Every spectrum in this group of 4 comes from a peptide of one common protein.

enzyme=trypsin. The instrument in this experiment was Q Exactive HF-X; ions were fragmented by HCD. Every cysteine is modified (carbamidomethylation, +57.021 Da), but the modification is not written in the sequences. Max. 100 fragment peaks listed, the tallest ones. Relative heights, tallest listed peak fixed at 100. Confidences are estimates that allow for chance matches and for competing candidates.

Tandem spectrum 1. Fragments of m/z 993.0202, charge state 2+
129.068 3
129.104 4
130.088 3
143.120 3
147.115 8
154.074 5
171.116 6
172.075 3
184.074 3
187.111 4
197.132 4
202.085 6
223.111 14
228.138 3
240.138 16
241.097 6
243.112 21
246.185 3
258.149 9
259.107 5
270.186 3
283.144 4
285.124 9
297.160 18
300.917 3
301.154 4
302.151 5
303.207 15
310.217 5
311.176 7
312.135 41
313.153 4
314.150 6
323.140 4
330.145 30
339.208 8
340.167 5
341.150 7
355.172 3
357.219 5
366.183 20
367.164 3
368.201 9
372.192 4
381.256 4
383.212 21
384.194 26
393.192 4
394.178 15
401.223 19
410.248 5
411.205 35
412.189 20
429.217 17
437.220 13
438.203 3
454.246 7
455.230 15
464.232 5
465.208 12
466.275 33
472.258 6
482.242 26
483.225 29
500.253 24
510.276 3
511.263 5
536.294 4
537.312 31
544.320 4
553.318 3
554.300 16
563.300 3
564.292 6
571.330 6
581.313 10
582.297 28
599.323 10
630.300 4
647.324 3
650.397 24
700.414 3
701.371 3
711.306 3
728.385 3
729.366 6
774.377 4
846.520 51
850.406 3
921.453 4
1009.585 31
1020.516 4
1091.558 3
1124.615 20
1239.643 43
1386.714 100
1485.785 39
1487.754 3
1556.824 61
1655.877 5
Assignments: y1 +K = 147.115; y2 +V = 246.185; y3 +G = 303.207; y4 +Y = 466.275; y5 +A = 537.312; y6 +L = 650.397; y8 +PV = 846.520; y9 +Y = 1009.585; y10 +D = 1124.615; y11 +D = 1239.643; y12 +F = 1386.714; y13 +V = 1485.785; y14 +A = 1556.824; b2 +AG = 129.068; b3 +N = 243.112; b4 +S = 330.145; b5 +V = 429.217; b6 +A = 500.253; b7 +V = 599.323; y1-18 = 129.104; y1-17 = 130.088; y10-17^2+ = 554.300; b4-18 = 312.135; b5-18 = 411.205; b5-17 = 412.189; b6-18 = 482.242; b6-17 = 483.225; b7-18 = 581.313; b7-17 = 582.297; b8-18 = 728.385; b8-17 = 729.366; a4 = 302.151; a5 = 401.223; a6 = 472.258; a7 = 571.330; int(VA-28) = 143.120; int(VA) = 171.116; int(GN) = 172.075; int(NS-18) = 184.074; int(SV) = 187.111; int(PV) = 197.132; int(NS) = 202.085; int(SVA-18) = 240.138; int(GNS-18) = 241.097; int(SVA) = 258.149; int(GNS) = 259.107; int(VAV) = 270.186; int(NSV-18) = 283.144; int(NSV) = 301.154; int(PVL) = 310.217; int(SVAV) = 357.219; int(NSVA) = 372.192; int(PVLA) = 381.256; int(PVLAY) = 544.320
Possible peptides:
* AGNSVAVFDDYPVLAYGVK, probability 0.99

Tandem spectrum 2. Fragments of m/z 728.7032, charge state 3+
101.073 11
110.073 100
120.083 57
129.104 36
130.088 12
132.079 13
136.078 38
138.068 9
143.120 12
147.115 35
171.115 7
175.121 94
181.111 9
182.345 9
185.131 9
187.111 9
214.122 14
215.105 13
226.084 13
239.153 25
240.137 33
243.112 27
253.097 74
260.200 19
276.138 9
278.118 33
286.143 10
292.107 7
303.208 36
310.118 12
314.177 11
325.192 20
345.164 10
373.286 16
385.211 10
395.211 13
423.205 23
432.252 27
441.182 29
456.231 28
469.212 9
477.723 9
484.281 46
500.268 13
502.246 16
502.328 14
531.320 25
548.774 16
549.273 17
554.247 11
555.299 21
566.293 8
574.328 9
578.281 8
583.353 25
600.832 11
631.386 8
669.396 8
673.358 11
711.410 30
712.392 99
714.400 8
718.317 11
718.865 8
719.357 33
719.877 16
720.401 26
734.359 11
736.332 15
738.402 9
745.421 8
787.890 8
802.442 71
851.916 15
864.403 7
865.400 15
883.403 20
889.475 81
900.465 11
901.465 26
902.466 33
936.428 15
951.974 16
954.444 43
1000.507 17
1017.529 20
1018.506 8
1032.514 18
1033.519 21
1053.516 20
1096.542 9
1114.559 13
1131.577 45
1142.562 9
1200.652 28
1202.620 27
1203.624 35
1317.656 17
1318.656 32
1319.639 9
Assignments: y1 +K = 147.115; y2 +L = 260.200; y3 +L = 373.286; y4 +E = 502.328; y6 +NE = 745.421; y7 +G = 802.442; y8 +S = 889.475; y9 +Q = 1017.529; y10 +N = 1131.577; y10^2+ = 566.293; b7 = 736.332; b8 +F = 883.403; b9 +A = 954.444; b9^2+ = 477.723; b10 +V = 1053.516; y1-18 = 129.104; y1-17 = 130.088; y9-17 = 1000.507; y9-18^2+ = 500.268; y10-17 = 1114.559; b2-18 = 240.137; b7-18 = 718.317; b8-18 = 865.400; b9-18 = 936.428; b9-17^2+ = 469.212; int(GFA) = 276.138; Imm-Q = 101.073; Imm-F = 120.083; Imm-Y = 136.078
Possible peptides:
* EKGNSYGFAVNQSGNEELLK, probability 0.99

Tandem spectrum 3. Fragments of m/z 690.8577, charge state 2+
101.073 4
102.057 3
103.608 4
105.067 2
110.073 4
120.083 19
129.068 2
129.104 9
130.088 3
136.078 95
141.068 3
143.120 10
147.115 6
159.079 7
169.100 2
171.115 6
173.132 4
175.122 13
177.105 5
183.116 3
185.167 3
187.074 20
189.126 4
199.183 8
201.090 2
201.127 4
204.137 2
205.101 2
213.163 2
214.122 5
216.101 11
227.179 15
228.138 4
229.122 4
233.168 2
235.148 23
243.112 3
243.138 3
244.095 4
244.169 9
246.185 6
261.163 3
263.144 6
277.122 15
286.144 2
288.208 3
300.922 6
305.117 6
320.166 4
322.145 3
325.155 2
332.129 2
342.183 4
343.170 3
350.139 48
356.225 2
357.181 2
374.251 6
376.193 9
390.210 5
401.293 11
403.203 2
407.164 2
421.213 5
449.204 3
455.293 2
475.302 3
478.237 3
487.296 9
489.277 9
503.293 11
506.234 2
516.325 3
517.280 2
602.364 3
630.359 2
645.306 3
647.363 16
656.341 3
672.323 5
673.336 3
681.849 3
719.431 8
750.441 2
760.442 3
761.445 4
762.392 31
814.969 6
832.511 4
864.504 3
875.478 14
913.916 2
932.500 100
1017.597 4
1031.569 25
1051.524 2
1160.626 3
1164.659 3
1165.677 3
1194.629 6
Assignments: y1 +R = 175.122; y2 +L = 288.208; y3 +L = 401.293; y4 +D = 516.325; y5 +M = 647.363; y6 +D = 762.392; y7 +I = 875.478; y8 +G = 932.500; y9 +V = 1031.569; y10 +Y = 1194.629; b2 +GE = 187.074; b3 +Y = 350.139; b5 +VG = 506.234; b3-18 = 332.129; a2 = 159.079; a3 = 322.145; a5 = 478.237; precursor-18^2+ = 681.849; int(GI-28) = 143.120; int(GI) = 171.115; int(LL-28) = 199.183; int(ID-28) = 201.127; int(LL) = 227.179; int(ID) = 229.122; int(YV-28) = 235.148; int(YV) = 263.144; int(GID) = 286.144; int(YVG) = 320.166; Imm-E = 102.057; Imm-Y = 136.078
Possible peptides:
* GEYVGIDMDLLR, probability 0.99

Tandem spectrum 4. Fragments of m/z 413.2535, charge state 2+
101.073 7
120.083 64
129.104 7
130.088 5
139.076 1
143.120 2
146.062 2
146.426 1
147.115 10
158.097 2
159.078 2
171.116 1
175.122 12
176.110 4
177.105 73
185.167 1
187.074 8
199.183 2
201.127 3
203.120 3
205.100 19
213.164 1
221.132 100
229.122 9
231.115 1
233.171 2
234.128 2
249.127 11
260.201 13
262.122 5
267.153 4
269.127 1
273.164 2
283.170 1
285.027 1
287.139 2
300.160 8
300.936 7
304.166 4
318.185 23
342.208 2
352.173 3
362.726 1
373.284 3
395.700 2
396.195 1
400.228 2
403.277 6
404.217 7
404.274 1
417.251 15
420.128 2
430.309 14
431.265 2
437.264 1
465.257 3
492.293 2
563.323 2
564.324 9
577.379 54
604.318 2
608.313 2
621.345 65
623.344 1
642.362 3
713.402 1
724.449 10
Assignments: y1 +K = 147.115; y2 +I = 260.201; y3 +L = 373.284; y4 +G = 430.309; y5 +F = 577.379; y6 +F = 724.449; y6^2+ = 362.726; b2 +TF = 249.127; b3 +F = 396.195; y1-18 = 129.104; y1-17 = 130.088; b2-18 = 231.115; a2 = 221.132; int(GL-28) = 143.120; int(GL) = 171.116; int(FG-28) = 177.105; int(FG) = 205.100; int(FGL) = 318.185; int(FFG) = 352.173; int(FFGL) = 465.257; Imm-F = 120.083
Possible peptides:
* TFFGLIK, probability 0.99

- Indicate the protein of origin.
  Glutamine ABC transporter substrate-binding protein GlnH (BTBSAS_90038, A0A1D2L6T5, Brochothrix thermosphacta).

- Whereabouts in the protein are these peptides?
  GEYVGIDMDLLR (52-63), EKGNSYGFAVNQSGNEELLK (210-229), AGNSVAVFDDYPVLAYGVK (416-434), TFFGLIK (501-507).

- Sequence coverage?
  Coverage = 58/720 residues = 8%.